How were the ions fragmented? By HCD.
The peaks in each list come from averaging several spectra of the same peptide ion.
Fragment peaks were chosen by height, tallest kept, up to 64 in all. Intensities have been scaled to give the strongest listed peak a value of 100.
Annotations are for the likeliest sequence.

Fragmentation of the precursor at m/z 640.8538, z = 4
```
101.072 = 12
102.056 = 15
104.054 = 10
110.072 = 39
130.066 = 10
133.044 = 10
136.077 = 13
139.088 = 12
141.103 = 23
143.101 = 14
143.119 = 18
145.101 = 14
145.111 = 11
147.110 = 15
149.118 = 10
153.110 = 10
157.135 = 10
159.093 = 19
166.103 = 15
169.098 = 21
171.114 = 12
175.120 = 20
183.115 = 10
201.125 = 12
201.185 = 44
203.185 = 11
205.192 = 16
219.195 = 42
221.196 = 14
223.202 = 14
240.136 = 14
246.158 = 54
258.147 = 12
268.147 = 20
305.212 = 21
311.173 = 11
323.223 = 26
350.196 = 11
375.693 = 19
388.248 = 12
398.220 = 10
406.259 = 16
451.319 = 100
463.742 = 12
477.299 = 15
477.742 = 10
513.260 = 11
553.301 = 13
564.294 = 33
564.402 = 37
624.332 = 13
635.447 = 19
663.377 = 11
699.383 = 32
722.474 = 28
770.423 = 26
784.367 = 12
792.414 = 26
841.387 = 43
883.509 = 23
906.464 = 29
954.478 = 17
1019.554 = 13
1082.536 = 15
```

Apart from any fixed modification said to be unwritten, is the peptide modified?
The answer is yes: an iTRAQ 8-plex tag on the N-terminus, oxidation on M2, carbamidomethylation on C4 and an iTRAQ 8-plex tag on K20.

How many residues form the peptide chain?
The peptide has 20 residues.

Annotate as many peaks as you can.
- 451.319: y1 +K(itraq8)
- 564.402: y2 +I
- 635.447: y3 +A
- 722.474: y4 +S
- 406.259: b1 +(itraq8)-T
- 553.301: b2 +M(ox)
- 624.332: b3 +A
- 784.367: b4 +C(cam)
- 841.387: b5 +G
- 954.478: b6 +I
- 1082.536: b8 +AG
- 240.136: internal GLS-18
- 258.147: internal GLS
- 104.054: immonium M
- 133.044: immonium C(cam)
- 305.212: whole tag

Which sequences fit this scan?
(itraq8)-TM(ox)AC(cam)GIAGLSVAADSLSAIK(itraq8) (99%)

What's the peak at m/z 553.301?
The peak at m/z 553.301 is assigned to b2, which represents the first 2 residues (TM), charge 1+.

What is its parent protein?
Formate acetyltransferase 1 (pflB, P09373), residues 522 to 541.